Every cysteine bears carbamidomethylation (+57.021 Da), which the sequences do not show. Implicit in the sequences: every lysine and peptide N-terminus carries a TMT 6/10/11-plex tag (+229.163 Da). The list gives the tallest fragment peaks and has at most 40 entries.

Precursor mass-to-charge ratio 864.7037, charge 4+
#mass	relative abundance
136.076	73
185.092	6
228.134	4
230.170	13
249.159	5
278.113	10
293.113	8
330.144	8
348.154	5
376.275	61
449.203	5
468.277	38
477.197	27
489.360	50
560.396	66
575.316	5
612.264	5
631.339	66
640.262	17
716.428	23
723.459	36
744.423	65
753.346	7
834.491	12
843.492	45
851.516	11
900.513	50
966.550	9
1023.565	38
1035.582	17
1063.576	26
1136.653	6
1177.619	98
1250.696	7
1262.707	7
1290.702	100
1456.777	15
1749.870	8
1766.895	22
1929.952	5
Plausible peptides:
1) THYIVGYNLPSYEYLYNLGDQYALK [99%]
Formula: C158[13C]8H241N33[15N]2O45
Theoretical neutral mass: 3454.7855 Da
Precursor mass error: +0.1 ppm
Cleavages seen: 19 of 24
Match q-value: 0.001
From protein: Dolichyl-diphosphooligosaccharide--protein glycosyltransferase subunit 1 (RPN1, P04843)
Position in protein: 328-352
Taxon: Homo sapiens
Neutral mass: 3454.786 Da
Residues the ladder does not order: T1-H2, P10-E13, L15-Y16
Ion assignments: {"b9": 1290.702, "b8": 1177.619, "imm Y": 136.076, "y3": 560.396, "b3": 631.339, "b4": 744.423, "y1": 376.275, "y2": 489.360, "b6": 900.513, "b5": 843.492, "y7": 1023.565, "b2": 468.277, "y4": 723.459, "int PSYE": 477.197, "b7": 1063.576, "a4": 716.428, "b13": 1766.895, "a7": 1035.582, "int PSYEY": 640.262, "b11-H2O": 1456.777, "whole tag": 230.170, "y5-NH3": 834.491, "y5": 851.516, "int YN": 278.113, "y6": 966.550, "b13-NH3": 1749.870, "int YE": 293.113, "int PSY-H2O": 330.144, "y9": 1250.696, "int PSYEYL": 753.346, "a9": 1262.707, "int PS": 185.092, "y8": 1136.653, "b14": 1929.952, "int PSY": 348.154, "int NL": 228.134}

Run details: Sample origin: Homo sapiens. Sample details: strain: hiPSC-derived retinal pigment epithelium (from IMR-90 fibroblast iPSCs); material: cells. The protein sample was treated with trypsin for digestion. The experiment used Q Exactive as its mass spectrometer. Peaks come from MaxQuant's processed lists, in which most multiply charged fragments are given as 1+.